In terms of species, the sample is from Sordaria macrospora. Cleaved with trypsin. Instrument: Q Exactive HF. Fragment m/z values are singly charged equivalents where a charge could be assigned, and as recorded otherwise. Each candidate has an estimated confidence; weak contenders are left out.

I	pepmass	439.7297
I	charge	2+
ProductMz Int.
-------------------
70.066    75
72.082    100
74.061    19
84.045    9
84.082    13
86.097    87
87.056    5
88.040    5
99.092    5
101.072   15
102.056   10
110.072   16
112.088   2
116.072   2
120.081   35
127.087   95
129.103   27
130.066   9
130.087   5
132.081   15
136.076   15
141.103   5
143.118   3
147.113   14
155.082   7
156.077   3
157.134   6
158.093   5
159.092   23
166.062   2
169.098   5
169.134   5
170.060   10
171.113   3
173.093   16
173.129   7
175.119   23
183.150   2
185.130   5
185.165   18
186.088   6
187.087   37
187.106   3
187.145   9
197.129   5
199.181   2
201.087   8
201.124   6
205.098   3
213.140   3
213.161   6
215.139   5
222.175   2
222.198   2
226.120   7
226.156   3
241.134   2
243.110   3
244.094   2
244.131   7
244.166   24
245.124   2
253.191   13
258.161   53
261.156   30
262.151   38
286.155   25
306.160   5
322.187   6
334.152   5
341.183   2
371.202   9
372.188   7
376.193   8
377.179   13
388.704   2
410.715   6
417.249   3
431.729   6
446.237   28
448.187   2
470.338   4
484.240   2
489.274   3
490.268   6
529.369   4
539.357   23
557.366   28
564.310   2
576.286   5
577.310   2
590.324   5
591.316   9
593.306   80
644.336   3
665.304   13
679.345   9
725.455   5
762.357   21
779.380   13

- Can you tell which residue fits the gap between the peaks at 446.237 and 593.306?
  Observed difference: 147.069. Matching residue: phenylalanine (F). Residue mass: 147.068.

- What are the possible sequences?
  VWFGQNK [95%]

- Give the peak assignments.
  Imm-V 72.082; y(5) 593.306; a(2) 258.161; Imm-F 120.081; y(2) 261.156; y(4) 446.237; y(1)-H2O 129.103; b(2) 286.155; Imm-W 159.092; y(6)-NH3 762.357; Imm-Q 101.072; y(1) 147.113; Imm-K-NH3 84.082; y(6) 779.380; y(3)-H2O 371.202; Imm-Q-NH3 84.045; y(2)-NH3 244.131; y(3)-NH3 372.188; y(1)-NH3 130.087; Imm-N 87.056